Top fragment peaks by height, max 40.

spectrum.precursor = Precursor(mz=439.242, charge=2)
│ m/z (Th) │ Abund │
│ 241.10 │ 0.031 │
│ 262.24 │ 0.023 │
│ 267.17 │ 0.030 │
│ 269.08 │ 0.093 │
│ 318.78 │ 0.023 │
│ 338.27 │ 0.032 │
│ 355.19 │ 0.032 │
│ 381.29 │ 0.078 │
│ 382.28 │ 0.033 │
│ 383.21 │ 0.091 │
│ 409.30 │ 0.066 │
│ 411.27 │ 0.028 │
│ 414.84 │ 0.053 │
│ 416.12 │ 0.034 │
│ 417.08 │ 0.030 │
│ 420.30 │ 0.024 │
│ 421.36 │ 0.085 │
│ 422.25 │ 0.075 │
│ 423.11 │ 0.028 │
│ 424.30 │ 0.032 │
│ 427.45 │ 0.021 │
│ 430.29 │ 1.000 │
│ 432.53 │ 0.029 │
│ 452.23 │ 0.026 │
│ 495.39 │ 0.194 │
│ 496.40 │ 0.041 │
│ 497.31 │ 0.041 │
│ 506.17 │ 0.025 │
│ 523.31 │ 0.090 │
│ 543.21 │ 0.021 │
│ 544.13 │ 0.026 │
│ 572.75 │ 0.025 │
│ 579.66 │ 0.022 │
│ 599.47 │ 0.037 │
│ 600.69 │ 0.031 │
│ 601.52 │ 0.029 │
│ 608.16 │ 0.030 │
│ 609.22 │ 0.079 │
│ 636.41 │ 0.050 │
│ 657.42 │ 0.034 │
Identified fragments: y(2)+ +DK = 262.24 | y(3)+ +F = 409.30 | y(4)+ +N = 523.31 | y(5)+ +L = 636.41 | b(3)+ +QLL = 355.19 | b(3)-NH3+ = 338.27 | b(4)-NH3+ = 452.23 | b(5)-NH3+ = 599.47 | parent-H2O++ = 430.29
Sequence: QLLNFDK - 95%
Mods: none | Molecular formula: C40H64N10O12 | Calculated mass: 876.4705 Da | Share of listed intensity explained: 49% | Protein: 1,4-alpha-glucan branching enzyme (glgB, Q182L3) | Position in protein: 550-556 | Precursor neutral mass: 876.469 Da | Order not fixed by the main ion series: Q1-L2, D6-K7

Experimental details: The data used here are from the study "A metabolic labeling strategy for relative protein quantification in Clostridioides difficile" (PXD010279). In terms of species, the sample is from Clostridioides difficile 630. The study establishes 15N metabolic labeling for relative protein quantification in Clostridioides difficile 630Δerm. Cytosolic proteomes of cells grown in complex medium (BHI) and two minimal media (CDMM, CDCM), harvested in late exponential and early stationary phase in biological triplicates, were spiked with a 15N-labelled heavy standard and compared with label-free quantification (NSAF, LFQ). enzyme=trypsin. Fragmentation by CID; spectra measured on LTQ Orbitrap Velos. Fragment m/z values are accurate only to about 0.5.